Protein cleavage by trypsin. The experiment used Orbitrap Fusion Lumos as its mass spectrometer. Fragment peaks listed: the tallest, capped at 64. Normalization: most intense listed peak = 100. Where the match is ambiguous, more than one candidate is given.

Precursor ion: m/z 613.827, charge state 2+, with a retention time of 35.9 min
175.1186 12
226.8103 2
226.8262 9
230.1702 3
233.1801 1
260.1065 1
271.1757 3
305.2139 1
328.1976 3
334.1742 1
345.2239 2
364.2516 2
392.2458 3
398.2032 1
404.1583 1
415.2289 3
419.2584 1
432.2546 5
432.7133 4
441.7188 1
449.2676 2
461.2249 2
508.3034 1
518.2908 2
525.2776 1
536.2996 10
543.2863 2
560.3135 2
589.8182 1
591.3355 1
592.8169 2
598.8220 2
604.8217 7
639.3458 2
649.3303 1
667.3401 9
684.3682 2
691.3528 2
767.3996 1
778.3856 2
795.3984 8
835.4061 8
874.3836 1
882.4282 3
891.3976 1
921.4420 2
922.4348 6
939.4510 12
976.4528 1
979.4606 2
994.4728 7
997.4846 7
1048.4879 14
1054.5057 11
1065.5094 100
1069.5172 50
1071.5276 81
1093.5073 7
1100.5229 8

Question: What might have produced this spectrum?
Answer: [TMTpro]-SGSMQSGLR
Probability: 0.99

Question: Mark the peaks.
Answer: 175.1186 is y1+, 271.1757 is y2-NH3+, 305.2139 is cleaved tag, 328.1976 is y3-NH3+, 345.2239 is y3+, 364.2516 is a1+, 392.2458 is b1+, 404.1583 is GSMQ internal, 415.2289 is y4-NH3+, 432.2546 is y4+, 449.2676 is b2+, 508.3034 is a3+, 518.2908 is b3-H2O+, 536.2996 is b3+, 543.2863 is y5-NH3+, 560.3135 is y5+, 604.8217 is prec-H2O++, 639.3458 is a4+, 649.3303 is b4-H2O+, 667.3401 is b4+, 691.3528 is y6+, 767.3996 is a5+, 778.3856 is y7+, 795.3984 is b5+, 835.4061 is y8+, 882.4282 is b6+, 921.4420 is b7-H2O+, 939.4510 is b7+

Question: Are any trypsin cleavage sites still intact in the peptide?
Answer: There are none.

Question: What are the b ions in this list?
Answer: b1, b2, b3, b4, b5, b6 and b7.

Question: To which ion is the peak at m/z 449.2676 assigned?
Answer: mz=449.2676; ion=b2+; description=the first 2 residues (SG), charge 1+